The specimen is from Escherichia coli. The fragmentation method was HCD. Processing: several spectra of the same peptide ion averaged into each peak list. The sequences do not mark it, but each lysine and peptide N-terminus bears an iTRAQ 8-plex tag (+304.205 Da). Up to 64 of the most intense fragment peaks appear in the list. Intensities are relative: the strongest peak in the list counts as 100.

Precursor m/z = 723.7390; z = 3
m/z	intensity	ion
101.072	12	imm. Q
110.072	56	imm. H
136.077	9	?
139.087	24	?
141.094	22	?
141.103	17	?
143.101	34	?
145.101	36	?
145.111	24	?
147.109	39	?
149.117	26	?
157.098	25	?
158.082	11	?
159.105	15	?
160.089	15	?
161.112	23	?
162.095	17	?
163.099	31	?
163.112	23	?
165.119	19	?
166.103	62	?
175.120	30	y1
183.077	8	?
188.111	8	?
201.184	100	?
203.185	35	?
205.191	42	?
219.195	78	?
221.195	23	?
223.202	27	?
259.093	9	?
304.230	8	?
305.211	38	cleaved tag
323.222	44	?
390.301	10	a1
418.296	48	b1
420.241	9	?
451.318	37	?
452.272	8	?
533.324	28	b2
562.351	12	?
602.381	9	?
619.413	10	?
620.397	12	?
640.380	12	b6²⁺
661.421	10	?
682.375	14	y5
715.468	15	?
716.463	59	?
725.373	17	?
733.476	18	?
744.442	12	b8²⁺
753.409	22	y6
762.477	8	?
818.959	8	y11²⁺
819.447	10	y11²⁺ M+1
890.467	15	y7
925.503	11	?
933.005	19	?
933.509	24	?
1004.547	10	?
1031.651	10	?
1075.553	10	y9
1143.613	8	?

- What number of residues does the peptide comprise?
  It contains 13 residues.

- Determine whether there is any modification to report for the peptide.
  Modifications to report: none.

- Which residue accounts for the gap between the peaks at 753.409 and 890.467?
  Delta = 137.058; match: histidine (H) (residue mass 137.059).

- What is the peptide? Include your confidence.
  IDKEGQHAFVNFR - 0.99

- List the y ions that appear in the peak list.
  y1, y5, y6, y7, y9 and y11.